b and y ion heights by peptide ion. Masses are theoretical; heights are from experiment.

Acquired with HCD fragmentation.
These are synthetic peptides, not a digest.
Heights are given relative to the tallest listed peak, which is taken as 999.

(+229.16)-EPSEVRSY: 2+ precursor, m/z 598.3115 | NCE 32
- 182.081  80 (y1)
- 269.113  130 (y2)
- 359.213  509 (b1)
- 425.214  30 (y3)
- 456.266  20 (b2)
- 464.258  420 (b6++)
- 507.775  170 (b7++)
- 524.283  739 (y4)
- 543.298  80 (b3)
- 672.340  999 (b4)
- 771.409  200 (b5)
- 837.410  869 (y7)

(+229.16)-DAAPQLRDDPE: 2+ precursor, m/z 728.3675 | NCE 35
- 245.113  60 (y2)
- 345.197  60 (b1)
- 416.234  30 (b2)
- 487.271  80 (b3)
- 491.288  30 (b7++)
- 548.801  70 (b8++)
- 606.315  999 (b9++)
- 654.841  10 (b10++)
- 712.383  40 (b5)
- 825.467  10 (b6)
- 969.464  20 (y8)
- 1111.538  20 (y10)

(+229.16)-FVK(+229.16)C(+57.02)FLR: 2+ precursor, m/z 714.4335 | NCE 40
- 175.119  999 (y1)
- 288.203  100 (y2)
- 377.239  609 (b1)
- 435.271  140 (y3)
- 476.307  330 (b2)
- 476.784  40 (y5++)
- 497.301  180 (b4++)
- 526.318  30 (y6++)
- 570.836  260 (b5++)
- 595.302  120 (y4)
- 627.378  150 (b6++)
- 833.565  120 (b3)
- 952.560  110 (y5)
- 993.596  80 (b4)
- 1051.628  200 (y6)
- 1140.664  110 (b5)

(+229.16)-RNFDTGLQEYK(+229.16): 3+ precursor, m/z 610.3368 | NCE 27
- 250.661  30 (b2++)
- 270.173  60 (y2++)
- 376.276  420 (y1)
- 381.708  999 (b4++)
- 398.724  40 (y4++)
- 432.232  60 (b5++)
- 460.743  130 (b6++)
- 517.285  280 (b7++)
- 539.339  609 (y2)
- 581.314  549 (b8++)
- 645.836  430 (b9++)
- 668.382  509 (y3)
- 727.367  80 (b10++)
- 762.410  50 (b4)
- 796.440  250 (y4)
- 909.524  30 (y5)
- 920.479  40 (b6)
- 1033.563  90 (b7)
- 1067.593  180 (y7)

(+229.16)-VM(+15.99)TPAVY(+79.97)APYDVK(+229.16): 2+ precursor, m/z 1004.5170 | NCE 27
- 329.239  290 (b1)
- 376.276  509 (y1)
- 475.344  999 (y2)
- 476.274  200 (b2)
- 577.322  450 (b3)
- 590.371  190 (y3)
- 716.360  30 (y10++)
- 745.412  110 (b5)
- 844.480  120 (b6)
- 850.487  270 (y5)
- 921.524  90 (y6)
- 1087.510  50 (b7)
- 1158.547  90 (b8)
- 1164.554  100 (y7)
- 1263.622  50 (y8)
- 1334.660  30 (y9)
- 1418.663  50 (b10)
- 1431.712  200 (y10)
- 1532.760  40 (y11)
- 1533.690  180 (b11)
- 1632.758  40 (b12)

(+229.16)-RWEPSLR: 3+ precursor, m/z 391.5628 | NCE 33
- 175.119  789 (y1)
- 193.639  390 (b1++)
- 236.648  460 (y4++)
- 286.679  100 (b2++)
- 288.203  90 (y2)
- 351.200  999 (b3++)
- 375.235  260 (y3)
- 386.271  90 (b1)
- 399.727  90 (b4++)
- 443.243  450 (b5++)
- 472.288  849 (y4)
- 499.785  120 (b6++)
- 601.330  40 (y5)
- 701.393  10 (b3)
- 787.410  60 (y6)
- 885.478  30 (b5)

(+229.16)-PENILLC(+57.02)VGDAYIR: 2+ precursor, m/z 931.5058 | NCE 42
- 175.119  490 (y1)
- 288.203  50 (y2)
- 327.223  10 (b1)
- 451.266  70 (y3)
- 456.266  270 (b2)
- 522.303  999 (y4)
- 570.308  500 (b3)
- 637.330  30 (y5)
- 683.393  390 (b4)
- 694.352  50 (y6)
- 793.420  60 (y7)
- 796.477  390 (b5)
- 909.561  190 (b6)
- 953.451  60 (y8)
- 1066.535  70 (y9)
- 1069.591  80 (b7)
- 1168.660  20 (b8)
- 1179.619  70 (y10)
- 1292.703  30 (y11)
- 1340.708  40 (b10)
- 1406.746  30 (y12)
- 1411.745  10 (b11)

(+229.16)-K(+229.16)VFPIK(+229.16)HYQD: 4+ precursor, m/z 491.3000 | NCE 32
- 134.045  20 (y1)
- 262.103  70 (y2)
- 294.218  30 (b1++)
- 343.752  60 (b2++)
- 417.286  230 (b3++)
- 425.167  40 (y3)
- 465.812  20 (b4++)
- 467.658  989 (b6+++)
- 513.344  999 (b7+++)
- 522.354  40 (b5++)
- 562.226  30 (y4)
- 565.314  10 (y7++)
- 567.699  180 (b8+++)
- 700.983  30 (b6++)

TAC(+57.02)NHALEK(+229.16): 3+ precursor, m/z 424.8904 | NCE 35
- 173.092  340 (b2)
- 292.616  80 (b5++)
- 376.276  749 (y1)
- 413.753  549 (y5++)
- 470.774  140 (y6++)
- 505.318  859 (y2)
- 550.790  470 (y7++)
- 584.225  40 (b5)
- 586.308  549 (y8++)
- 618.402  999 (y3)
- 655.262  50 (b6)
- 689.440  879 (y4)
- 826.498  130 (y5)
- 940.541  40 (y6)

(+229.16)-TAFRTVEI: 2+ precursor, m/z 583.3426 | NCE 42
- 132.102  205 (y1)
- 261.145  48 (y2)
- 331.218  445 (b1)
- 353.216  590 (b4++)
- 360.213  96 (y3)
- 402.255  999 (b2)
- 403.740  241 (b5++)
- 453.274  205 (b6++)
- 517.795  433 (b7++)
- 549.323  710 (b3)
- 617.362  60 (y5)
- 764.430  120 (y6)
- 835.467  277 (y7)

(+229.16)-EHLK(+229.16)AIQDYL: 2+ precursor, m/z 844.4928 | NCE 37
- 295.165  20 (y2)
- 359.213  250 (b1)
- 496.272  180 (b2)
- 519.329  480 (b5++)
- 575.871  290 (b6++)
- 609.356  160 (b3)
- 639.900  260 (b7++)
- 665.390  20 (y9++)
- 697.414  999 (b8++)
- 778.945  100 (b9++)
- 966.614  50 (b4)
- 1037.651  40 (b5)
- 1079.630  90 (y7)
- 1192.714  50 (y8)
- 1329.773  50 (y9)